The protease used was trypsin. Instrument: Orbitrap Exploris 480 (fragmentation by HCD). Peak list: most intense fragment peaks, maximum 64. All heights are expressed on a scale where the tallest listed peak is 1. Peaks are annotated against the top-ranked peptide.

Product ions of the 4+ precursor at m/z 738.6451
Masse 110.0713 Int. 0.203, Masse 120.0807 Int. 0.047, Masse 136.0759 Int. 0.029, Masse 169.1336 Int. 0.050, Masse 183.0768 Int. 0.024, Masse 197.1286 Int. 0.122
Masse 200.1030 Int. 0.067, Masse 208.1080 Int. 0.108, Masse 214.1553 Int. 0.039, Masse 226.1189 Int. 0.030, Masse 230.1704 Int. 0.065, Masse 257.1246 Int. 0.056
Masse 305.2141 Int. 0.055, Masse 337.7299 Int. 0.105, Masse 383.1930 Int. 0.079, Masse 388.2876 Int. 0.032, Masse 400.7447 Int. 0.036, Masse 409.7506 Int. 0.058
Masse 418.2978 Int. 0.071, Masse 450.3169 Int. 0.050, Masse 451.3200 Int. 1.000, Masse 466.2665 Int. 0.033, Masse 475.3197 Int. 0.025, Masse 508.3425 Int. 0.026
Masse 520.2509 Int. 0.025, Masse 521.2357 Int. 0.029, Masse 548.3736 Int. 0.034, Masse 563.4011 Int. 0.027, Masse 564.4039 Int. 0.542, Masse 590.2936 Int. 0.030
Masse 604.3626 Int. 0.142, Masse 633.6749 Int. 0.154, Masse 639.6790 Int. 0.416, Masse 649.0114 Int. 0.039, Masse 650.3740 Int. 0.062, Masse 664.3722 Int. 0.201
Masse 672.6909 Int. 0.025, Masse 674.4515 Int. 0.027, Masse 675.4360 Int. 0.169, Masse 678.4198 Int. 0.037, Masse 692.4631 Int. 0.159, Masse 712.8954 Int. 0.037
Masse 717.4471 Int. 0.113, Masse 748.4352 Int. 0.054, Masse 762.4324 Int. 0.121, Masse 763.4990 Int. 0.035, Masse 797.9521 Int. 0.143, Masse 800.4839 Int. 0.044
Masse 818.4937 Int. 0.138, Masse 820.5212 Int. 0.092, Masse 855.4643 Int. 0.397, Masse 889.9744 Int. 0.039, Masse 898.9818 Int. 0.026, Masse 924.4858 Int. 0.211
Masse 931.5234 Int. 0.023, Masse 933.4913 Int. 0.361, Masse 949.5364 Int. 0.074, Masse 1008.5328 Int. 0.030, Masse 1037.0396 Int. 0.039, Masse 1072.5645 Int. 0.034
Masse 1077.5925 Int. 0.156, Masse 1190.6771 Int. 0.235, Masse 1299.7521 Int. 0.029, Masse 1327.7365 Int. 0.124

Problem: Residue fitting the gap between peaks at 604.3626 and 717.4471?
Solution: Difference 113.0845, in line with leucine or isoleucine (L/I) (residue mass 113.0841).

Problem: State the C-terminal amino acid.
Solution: Lysine, written K.

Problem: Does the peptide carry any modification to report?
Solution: Yes, the following: a TMTpro tag on the N-terminus, phosphorylation on S15 and a TMTpro tag on K22.

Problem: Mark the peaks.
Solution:
* 110.0713 = immonium H
* 169.1336 = internal PV-CO
* 197.1286 = internal PV
* 200.1030 = internal AQ
* 226.1189 = internal PAG
* 257.1246 = internal GAQ
* 305.2141 = whole tag
* 383.1930 = internal PVAD
* 418.2978 = b1
* 451.3200 = y1
* 475.3197 = b2
* 564.4039 = y2
* 604.3626 = b3
* 664.3722 = b9 2+
* 674.4515 = y3-H2O
* 675.4360 = y3-NH3
* 692.4631 = y3
* 712.8954 = b10 2+
* 717.4471 = b4
* 762.4324 = b11 2+
* 763.4990 = y4
* 797.9521 = b12 2+
* 800.4839 = b5-H2O
* 818.4937 = b5
* 820.5212 = y5
* 855.4643 = b13 2+
* 889.9744 = b14-H2O 2+
* 898.9818 = b14 2+
* 931.5234 = b6-H2O
* 933.4913 = b15-H3PO4 2+
* 949.5364 = b6
* 1077.5925 = b7
* 1190.6771 = b8
* 1327.7365 = b9

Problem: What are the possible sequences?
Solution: (+304.21)-LGELTMQLHPVADSS(+79.97)PAGAQIK(+304.21)
Reliability: 85%
Alternative assignments: (+304.21)-LGELTMQLHPVADS(+79.97)SPAGAQIK(+304.21) (15%)
The peaks do not settle the modification site.

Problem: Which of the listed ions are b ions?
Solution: b1, b2, b3, b4, b5, b6, b7, b8, b9, b10, b11, b12, b13 and b14.

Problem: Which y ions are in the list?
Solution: y1, y2, y3, y4 and y5.

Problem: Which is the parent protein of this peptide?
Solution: Isoform 2 of BPTF-associated chromatin complex component 1 (BACC1, Q8IXM2-2), residues 22 to 43.

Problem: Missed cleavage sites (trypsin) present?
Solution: No.